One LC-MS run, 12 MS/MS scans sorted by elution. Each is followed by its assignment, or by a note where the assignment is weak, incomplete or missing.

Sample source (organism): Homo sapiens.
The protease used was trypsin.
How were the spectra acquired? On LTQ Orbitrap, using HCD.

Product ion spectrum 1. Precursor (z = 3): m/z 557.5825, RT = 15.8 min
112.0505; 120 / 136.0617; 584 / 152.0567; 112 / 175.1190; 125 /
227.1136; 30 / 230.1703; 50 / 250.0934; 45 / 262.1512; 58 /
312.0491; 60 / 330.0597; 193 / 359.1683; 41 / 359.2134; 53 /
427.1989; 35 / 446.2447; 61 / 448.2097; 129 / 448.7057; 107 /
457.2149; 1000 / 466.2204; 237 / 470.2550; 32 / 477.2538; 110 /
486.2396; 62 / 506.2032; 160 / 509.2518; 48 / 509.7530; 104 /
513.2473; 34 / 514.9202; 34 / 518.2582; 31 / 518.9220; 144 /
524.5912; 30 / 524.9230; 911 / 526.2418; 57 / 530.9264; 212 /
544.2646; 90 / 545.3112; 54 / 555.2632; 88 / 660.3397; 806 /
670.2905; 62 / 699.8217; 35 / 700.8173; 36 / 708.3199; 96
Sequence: [TMT6plex]-ESVDSRDS[Phospho]SHSR, 95%
Monoisotopic mass: 1669.7260 Da | Mass error: -0.2 ppm | Source protein: Thyroid hormone receptor-associated protein 3 (THRAP3, Q9Y2W1) | Position in protein: 739-750 | Observed mass: 1669.726 Da
Interpreted peaks:
m/z 457.2149: y8-98^2
m/z 524.9230: prec-98^3
m/z 660.3397: b4
m/z 506.2032: y8^2
m/z 175.1190: y1
m/z 509.7530: b7^2
m/z 544.2646: b8-98^2
m/z 555.2632: y5-98
m/z 670.2905: y6-98
m/z 486.2396: y4
m/z 446.2447: b2
m/z 262.1512: y2
m/z 545.3112: b3
m/z 359.2134: b1
m/z 230.1703: whole tag
m/z 359.1683: int. DSR
m/z 699.8217: b11-98^2

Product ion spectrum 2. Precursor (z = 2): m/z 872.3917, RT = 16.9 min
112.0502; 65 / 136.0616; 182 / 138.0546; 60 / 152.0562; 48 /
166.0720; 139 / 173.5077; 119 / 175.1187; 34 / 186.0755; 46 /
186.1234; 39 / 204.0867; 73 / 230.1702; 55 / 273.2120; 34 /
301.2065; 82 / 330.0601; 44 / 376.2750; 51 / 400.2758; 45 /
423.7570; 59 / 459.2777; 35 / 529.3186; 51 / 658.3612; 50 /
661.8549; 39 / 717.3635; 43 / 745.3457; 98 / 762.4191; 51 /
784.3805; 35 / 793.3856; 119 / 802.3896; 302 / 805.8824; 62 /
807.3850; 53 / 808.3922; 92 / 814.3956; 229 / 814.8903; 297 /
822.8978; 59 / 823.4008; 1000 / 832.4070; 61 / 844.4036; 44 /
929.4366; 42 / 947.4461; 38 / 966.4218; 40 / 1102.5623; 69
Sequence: [TMT6plex]-AVEESS[Phospho]DEERQR, 55%; or [TMT6plex]-AVEES[Phospho]SDEERQR, 45%
Source protein: HIRA-interacting protein 3 (HIRIP3, Q9BW71) | Position in protein: 138-149 | Observed mass: 1742.769 Da
Interpreted peaks (best match):
m/z 823.4008: prec-98^2
m/z 301.2065: b1
m/z 230.1702: whole tag
m/z 529.3186: b3
m/z 658.3612: b4
m/z 400.2758: b2
m/z 717.3635: y5
m/z 929.4366: b7-98
m/z 459.2777: y3
m/z 175.1187: y1
m/z 273.2120: a1

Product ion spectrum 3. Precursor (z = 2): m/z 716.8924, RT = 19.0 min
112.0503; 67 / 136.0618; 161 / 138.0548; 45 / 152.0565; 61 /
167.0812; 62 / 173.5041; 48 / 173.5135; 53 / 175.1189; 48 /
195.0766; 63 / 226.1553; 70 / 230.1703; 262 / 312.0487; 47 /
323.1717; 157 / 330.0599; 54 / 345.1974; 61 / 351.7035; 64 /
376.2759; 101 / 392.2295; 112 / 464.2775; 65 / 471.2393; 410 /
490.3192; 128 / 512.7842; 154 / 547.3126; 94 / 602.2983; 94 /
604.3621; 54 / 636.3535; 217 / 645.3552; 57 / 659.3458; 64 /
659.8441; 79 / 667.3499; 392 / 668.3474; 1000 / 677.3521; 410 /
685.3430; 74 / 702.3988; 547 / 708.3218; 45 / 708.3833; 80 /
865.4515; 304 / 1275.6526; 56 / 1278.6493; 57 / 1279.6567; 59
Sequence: [TMT6plex]-EQDQVNNK[TMT6plex], 90%
Monoisotopic mass: 1431.7724 Da | Mass error: -1.5 ppm | Source protein: Antigen peptide transporter 2 (TAP2, Q03519) | Position in protein: 128-135 | Observed mass: 1431.770 Da
Interpreted peaks:
m/z 230.1703: whole tag
m/z 490.3192: y2
m/z 376.2759: y1
m/z 602.2983: b3
m/z 708.3833: prec-17^2
m/z 604.3621: y3

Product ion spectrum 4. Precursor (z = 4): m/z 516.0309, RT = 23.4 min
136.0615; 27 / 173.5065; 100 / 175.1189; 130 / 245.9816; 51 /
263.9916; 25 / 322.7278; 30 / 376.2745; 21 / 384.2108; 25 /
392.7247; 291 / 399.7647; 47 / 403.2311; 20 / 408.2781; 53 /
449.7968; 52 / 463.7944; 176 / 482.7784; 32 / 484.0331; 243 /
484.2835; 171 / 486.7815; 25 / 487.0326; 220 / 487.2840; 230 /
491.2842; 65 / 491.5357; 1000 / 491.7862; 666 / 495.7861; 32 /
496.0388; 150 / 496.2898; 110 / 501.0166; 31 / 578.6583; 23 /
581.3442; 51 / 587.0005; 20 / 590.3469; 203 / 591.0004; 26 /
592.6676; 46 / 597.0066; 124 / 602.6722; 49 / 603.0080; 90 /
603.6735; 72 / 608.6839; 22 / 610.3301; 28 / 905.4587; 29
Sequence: [TMT6plex]-K[TMT6plex]GPGQPSS[Phospho]PQRLDR, 80%; or [TMT6plex]-K[TMT6plex]GPGQPS[Phospho]SPQRLDR, 10%
Source protein: CD2 antigen cytoplasmic tail-binding protein 2 (CD2BP2, O95400) | Position in protein: 188-201 | Observed mass: 2060.094 Da
Interpreted peaks (best match):
m/z 491.5357: prec-98^4
m/z 491.7862: prec-98^4 13C
m/z 392.7247: y6^2
m/z 590.3469: b8-98^2
m/z 463.7944: b5^2
m/z 175.1189: y1
m/z 399.7647: b4^2
m/z 322.7278: b2^2
m/z 610.3301: int. PQRLD
m/z 384.2108: y6-17^2
m/z 403.2311: y3

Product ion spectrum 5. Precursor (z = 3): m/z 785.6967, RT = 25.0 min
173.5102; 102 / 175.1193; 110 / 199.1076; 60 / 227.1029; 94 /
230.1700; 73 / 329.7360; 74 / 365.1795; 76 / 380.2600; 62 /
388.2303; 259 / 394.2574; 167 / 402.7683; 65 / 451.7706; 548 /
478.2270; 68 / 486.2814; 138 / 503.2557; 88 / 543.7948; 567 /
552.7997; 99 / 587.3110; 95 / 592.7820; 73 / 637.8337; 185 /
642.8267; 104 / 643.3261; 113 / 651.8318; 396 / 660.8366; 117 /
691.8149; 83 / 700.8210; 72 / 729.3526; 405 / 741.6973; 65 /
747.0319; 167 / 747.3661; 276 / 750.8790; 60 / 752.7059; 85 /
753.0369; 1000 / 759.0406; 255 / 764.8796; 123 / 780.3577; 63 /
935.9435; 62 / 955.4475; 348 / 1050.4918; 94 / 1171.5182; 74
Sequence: [TMT6plex]-K[TMT6plex]AEDS[Phospho]DSEPEPEDNVR, 99%
Monoisotopic mass: 2354.0681 Da | Mass error: +0.1 ppm | Source protein: 5'-3' exoribonuclease 2 (XRN2, Q9H0D6) | Position in protein: 495-510 | Observed mass: 2354.068 Da
Interpreted peaks:
m/z 753.0369: prec-98^3
m/z 543.7948: b6-98^2
m/z 451.7706: b4^2
m/z 729.3526: y6
m/z 651.8318: b8-98^2
m/z 955.4475: y8
m/z 388.2303: y3
m/z 394.2574: b3^2
m/z 486.2814: b5-98^2
m/z 764.8796: b10-98^2
m/z 175.1193: y1
m/z 587.3110: b7-98^2
m/z 227.1029: int. EP
m/z 503.2557: y4
m/z 691.8149: b8-18^2
m/z 365.1795: y6^2
m/z 329.7360: b2^2
m/z 1171.5182: y10
m/z 592.7820: b6^2
m/z 230.1700: whole tag
m/z 700.8210: b8^2
m/z 478.2270: y8^2
m/z 199.1076: int. EP-28

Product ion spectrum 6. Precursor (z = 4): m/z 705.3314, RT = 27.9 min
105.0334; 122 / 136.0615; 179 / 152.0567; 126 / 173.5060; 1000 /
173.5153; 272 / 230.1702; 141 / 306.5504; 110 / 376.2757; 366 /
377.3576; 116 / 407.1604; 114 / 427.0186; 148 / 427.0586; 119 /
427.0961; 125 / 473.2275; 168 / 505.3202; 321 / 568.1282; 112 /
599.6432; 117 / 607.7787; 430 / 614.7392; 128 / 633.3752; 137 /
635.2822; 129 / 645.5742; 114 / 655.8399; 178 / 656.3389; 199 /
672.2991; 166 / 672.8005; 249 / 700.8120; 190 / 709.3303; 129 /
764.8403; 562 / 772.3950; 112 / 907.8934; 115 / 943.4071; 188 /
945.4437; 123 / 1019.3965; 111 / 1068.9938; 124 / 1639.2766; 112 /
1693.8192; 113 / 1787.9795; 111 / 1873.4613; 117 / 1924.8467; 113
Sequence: [TMT6plex]-REDEGEPGDEGQLEDEGNQEK[TMT6plex], 90%
Monoisotopic mass: 2817.2942 Da | Mass error: +0.8 ppm | Source protein: Transcription elongation factor A protein-like 5 (TCEAL5, Q5H9L2) | Position in protein: 54-74 | Observed mass: 2817.296 Da
Interpreted peaks:
m/z 764.8403: b12^2
m/z 607.7787: b9^2
m/z 376.2757: y1
m/z 505.3202: y2
m/z 672.8005: b10^2 13C
m/z 700.8120: b11^2
m/z 943.4071: b15^2
m/z 473.2275: b6^2
m/z 672.2991: b10^2
m/z 230.1702: whole tag
m/z 633.3752: y3
m/z 945.4437: b6

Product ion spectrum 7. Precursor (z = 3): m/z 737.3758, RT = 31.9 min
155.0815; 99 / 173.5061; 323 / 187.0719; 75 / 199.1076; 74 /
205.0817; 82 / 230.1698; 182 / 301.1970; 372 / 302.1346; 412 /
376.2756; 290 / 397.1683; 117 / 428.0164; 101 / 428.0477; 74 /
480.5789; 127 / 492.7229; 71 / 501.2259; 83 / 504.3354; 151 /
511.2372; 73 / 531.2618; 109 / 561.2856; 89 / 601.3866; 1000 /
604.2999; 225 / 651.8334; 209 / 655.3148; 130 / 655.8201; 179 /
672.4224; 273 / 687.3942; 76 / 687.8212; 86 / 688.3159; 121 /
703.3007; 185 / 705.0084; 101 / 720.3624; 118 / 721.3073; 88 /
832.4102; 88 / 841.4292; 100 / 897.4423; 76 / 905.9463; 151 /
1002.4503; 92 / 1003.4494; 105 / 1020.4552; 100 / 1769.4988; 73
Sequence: [TMT6plex]-S[Phospho]PGSTPTTPTSSQAPQK[TMT6plex], 80%; or [TMT6plex]-SPGST[Phospho]PTTPTSSQAPQK[TMT6plex], 5%
Source protein: Nuclear pore complex protein Nup214 (NUP214, P35658) | Position in protein: 430-446 | Observed mass: 2209.106 Da
Interpreted peaks (best match):
m/z 601.3866: y3
m/z 301.1970: y3^2
m/z 376.2756: y1
m/z 672.4224: y4
m/z 230.1698: whole tag
m/z 504.3354: y2
m/z 397.1683: b1
m/z 1020.4552: b8-18
m/z 721.3073: b5-18

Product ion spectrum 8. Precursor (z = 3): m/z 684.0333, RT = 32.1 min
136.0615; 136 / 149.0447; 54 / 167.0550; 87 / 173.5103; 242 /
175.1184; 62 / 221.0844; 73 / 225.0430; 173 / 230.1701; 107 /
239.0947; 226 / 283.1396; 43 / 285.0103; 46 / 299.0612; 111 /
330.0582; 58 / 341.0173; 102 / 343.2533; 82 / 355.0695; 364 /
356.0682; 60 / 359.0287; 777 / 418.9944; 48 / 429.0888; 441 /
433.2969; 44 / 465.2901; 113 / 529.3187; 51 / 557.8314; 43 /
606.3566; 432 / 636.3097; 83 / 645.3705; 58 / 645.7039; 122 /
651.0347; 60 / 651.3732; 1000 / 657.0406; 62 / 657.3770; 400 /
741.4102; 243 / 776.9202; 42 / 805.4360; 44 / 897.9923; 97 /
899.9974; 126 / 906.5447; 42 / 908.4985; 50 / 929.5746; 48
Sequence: [TMT6plex]-LGASNS[Phospho]PGQPNSVK[TMT6plex]R, 60%; or [TMT6plex]-LGAS[Phospho]NSPGQPNSVK[TMT6plex]R, 35%
Source protein: RNA-binding protein 25 (RBM25, P49756) | Position in protein: 672-686 | Observed mass: 2049.078 Da
Interpreted peaks (best match):
m/z 651.3732: prec-98^3
m/z 606.3566: y9^2
m/z 741.4102: b6-98
m/z 465.2901: y6^2
m/z 230.1701: whole tag
m/z 343.2533: b1
m/z 175.1184: y1
m/z 529.3187: y7^2
m/z 929.5746: y6
m/z 805.4360: y14-98^2
m/z 557.8314: y8^2
m/z 283.1396: int. PGQ
m/z 776.9202: y13-98^2

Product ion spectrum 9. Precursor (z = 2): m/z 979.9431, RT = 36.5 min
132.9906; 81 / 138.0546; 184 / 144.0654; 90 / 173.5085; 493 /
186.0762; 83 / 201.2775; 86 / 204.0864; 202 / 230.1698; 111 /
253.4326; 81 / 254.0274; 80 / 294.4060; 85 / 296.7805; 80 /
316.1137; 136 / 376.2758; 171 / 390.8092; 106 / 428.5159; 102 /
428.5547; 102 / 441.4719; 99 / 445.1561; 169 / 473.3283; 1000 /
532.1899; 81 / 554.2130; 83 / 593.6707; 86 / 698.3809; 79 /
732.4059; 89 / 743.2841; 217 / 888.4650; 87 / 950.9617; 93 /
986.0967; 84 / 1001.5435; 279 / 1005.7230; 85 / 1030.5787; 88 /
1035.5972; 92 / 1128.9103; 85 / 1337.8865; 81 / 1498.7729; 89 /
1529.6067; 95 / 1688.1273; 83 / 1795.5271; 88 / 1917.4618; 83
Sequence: [Acetyl]-SEGESQTVLS[Phospho]SGSDPK[TMT6plex], 50%; or [Acetyl]-SEGESQTVLSS[Phospho]GSDPK[TMT6plex], 50%
Source protein: Nuclear receptor-binding protein (NRBP1, Q9UHY1) | Position in protein: 2-17 | Observed mass: 1957.872 Da
Interpreted peaks (best match):
m/z 473.3283: y2
m/z 1001.5435: y8-98
m/z 743.2841: b7-18
m/z 376.2758: y1
m/z 445.1561: b4
m/z 316.1137: b3
m/z 230.1698: whole tag
m/z 732.4059: y5
m/z 888.4650: y7-98
m/z 532.1899: b5

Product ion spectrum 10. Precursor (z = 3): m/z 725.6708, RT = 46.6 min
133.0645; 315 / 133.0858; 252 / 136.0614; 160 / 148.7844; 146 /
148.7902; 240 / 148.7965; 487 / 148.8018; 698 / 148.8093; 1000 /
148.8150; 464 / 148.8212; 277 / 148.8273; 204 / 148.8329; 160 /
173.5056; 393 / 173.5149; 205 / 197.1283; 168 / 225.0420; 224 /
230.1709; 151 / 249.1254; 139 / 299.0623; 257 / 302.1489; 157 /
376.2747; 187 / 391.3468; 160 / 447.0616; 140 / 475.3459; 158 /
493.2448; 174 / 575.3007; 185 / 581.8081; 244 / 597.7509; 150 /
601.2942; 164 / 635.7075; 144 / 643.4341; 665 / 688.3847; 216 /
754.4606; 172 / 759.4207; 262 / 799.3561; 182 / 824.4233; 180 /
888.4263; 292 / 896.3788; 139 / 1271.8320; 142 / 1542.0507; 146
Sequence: [TMT6plex]-SNSGLATY[Phospho]SPPM[Oxidation]GPVSER, 45%; or [TMT6plex]-SNSGLATYS[Phospho]PPM[Oxidation]GPVSER, 35%; or [TMT6plex]-SNSGLAT[Phospho]YSPPM[Oxidation]GPVSER, 10%
Source protein: Neurofibromin (NF1, P21359) | Position in protein: 856-873 | Observed mass: 2173.991 Da
Interpreted peaks (best match):
m/z 888.4263: y8
m/z 759.4207: b6
m/z 688.3847: b5
m/z 575.3007: b4
m/z 824.4233: y8-64
m/z 493.2448: y9^2
m/z 230.1709: whole tag

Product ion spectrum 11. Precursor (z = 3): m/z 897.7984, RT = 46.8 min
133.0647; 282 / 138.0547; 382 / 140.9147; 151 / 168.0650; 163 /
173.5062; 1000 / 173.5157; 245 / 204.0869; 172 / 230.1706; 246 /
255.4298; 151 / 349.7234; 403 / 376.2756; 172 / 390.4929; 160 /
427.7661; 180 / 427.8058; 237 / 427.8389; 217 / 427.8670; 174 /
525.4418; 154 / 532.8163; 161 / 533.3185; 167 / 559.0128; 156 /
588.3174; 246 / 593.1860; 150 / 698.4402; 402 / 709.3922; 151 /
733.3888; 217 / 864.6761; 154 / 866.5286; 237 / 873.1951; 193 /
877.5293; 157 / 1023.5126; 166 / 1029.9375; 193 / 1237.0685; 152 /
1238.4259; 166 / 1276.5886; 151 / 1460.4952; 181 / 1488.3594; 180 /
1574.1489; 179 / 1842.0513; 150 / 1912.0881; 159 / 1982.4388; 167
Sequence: [TMT6plex]-ESAAPAS[Phospho]PAPSPAPSPTPAPPQK[TMT6plex], 55%
Observed mass: 2690.373 Da
Interpreted peaks:
m/z 349.7234: y4^2
m/z 698.4402: y4
m/z 588.3174: b4
m/z 230.1706: whole tag
m/z 866.5286: y6
m/z 376.2756: y1
m/z 533.3185: y8^2 13C
m/z 532.8163: y8^2

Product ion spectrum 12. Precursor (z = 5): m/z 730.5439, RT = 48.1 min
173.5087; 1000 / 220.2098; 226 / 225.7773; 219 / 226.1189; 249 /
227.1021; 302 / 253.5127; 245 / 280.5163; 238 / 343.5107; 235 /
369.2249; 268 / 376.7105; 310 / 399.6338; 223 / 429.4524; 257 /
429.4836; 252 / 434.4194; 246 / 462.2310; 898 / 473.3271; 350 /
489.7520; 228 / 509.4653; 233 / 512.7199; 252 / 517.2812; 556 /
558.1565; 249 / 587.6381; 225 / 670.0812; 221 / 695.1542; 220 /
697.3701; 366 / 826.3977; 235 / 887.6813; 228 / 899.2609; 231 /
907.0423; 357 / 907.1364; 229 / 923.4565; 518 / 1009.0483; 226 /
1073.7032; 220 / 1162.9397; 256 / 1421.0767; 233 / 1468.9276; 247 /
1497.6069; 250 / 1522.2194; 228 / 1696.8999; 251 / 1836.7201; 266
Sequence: [TMT6plex]-GTEPS[Phospho]PGGTPQPSRPVS[Phospho]PAGPPEGVPEEAQPPR, 30%; or [TMT6plex]-GTEPS[Phospho]PGGT[Phospho]PQPSRPVSPAGPPEGVPEEAQPPR, 15%; or [TMT6plex]-GTEPS[Phospho]PGGTPQPS[Phospho]RPVSPAGPPEGVPEEAQPPR, 5%
Observed mass: 3647.683 Da
Interpreted peaks (best match):
m/z 462.2310: y8^2
m/z 517.2812: b3
m/z 923.4565: y8
m/z 697.3701: y6
m/z 369.2249: y3
m/z 226.1189: int. PAG
m/z 826.3977: y7